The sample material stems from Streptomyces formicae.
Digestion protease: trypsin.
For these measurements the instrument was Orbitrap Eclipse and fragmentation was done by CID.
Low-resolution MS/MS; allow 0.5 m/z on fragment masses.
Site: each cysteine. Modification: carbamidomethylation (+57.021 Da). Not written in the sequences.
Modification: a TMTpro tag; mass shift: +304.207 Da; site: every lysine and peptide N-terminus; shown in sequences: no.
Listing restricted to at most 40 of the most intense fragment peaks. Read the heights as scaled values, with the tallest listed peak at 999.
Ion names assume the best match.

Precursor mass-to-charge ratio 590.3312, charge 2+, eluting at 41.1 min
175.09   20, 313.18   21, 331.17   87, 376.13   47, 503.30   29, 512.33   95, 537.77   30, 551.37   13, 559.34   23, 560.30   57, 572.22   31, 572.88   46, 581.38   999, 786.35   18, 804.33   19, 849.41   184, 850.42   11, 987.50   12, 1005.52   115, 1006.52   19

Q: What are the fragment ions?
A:
175.09: y1 +R
331.17: y2 +R
503.30: y4 +GD
376.13: b1 +A
849.41: b6
1005.52: b7 +R
313.18: y2-H2O
786.35: y7-H2O
512.33: b3-H2O
987.50: b7-H2O
581.38: prec-H2O++
850.42: b6 M+1
1006.52: b7 M+1

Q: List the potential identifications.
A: APGFGDRR (98%)

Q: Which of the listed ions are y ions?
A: y1, y2 and y4.

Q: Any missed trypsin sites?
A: Uncut after R7; total 1.

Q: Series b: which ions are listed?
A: b1, b6 and b7.

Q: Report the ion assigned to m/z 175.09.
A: The peak at m/z 175.09 belongs to y1, i.e. the last residue (R), charge 1+.